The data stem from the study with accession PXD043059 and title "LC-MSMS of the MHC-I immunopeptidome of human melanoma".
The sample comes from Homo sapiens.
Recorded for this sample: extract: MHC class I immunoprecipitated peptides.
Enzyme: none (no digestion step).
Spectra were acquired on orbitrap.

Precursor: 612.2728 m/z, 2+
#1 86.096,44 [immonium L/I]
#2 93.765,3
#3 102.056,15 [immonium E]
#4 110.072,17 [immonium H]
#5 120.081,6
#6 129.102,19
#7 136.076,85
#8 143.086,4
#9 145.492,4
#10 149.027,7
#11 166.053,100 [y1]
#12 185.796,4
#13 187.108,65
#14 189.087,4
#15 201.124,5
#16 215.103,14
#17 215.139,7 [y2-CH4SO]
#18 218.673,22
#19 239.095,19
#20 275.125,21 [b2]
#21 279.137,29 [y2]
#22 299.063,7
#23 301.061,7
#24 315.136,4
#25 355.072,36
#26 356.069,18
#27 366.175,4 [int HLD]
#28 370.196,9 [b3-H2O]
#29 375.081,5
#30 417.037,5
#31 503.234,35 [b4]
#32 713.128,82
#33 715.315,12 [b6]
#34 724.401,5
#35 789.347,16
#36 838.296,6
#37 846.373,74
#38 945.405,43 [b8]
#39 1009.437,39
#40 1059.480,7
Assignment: HHLDPDTELM(+15.99) [confident]
Monoisotopic mass: 1222.5288 Da; Mass error: +1.8 ppm; Explained intensity: 37%; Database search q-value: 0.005; From protein: mRNA-capping enzyme (RNGTT, O60942); Position in protein: 576-585; Measured neutral mass: 1222.531 Da; Residues the ladder does not order: L3-D4, P5-D6, T7-E8